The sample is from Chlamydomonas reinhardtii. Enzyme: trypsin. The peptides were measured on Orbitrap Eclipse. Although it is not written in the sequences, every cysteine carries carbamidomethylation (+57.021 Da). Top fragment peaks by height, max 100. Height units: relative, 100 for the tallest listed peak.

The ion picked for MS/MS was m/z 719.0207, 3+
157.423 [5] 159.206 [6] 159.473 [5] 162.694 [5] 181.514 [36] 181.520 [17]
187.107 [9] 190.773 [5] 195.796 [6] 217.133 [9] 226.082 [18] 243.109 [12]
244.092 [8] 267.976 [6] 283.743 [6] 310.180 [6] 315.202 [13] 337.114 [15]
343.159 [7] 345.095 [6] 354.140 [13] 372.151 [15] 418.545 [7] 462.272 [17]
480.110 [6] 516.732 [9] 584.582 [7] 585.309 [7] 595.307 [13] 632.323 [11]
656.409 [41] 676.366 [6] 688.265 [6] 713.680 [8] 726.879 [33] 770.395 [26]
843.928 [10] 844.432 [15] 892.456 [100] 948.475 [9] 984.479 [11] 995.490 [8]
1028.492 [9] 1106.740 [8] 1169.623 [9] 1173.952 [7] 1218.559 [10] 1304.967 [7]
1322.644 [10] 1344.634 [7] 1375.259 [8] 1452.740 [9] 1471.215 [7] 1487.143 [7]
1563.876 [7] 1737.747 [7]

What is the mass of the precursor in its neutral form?
Evaluating 3 × (m/z − 1.00728) gives 2154.040 Da.

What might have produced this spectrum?
ENQPFSPWTTYKVDFPAK, 0.99

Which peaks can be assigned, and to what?
b2-H2O 226.082
int NQ 243.109
b2 244.092
y3 315.202
b3-H2O 354.140
b3 372.151
y4 462.272
y10^2+ 585.309
y15^3+ 595.307
y6 676.366
y12^2+ 726.879
y13^2+ 770.395
y14^2+ 843.928
y14^2+ isotope 844.432
y15^2+ 892.456
y10 1169.623
y12 1452.740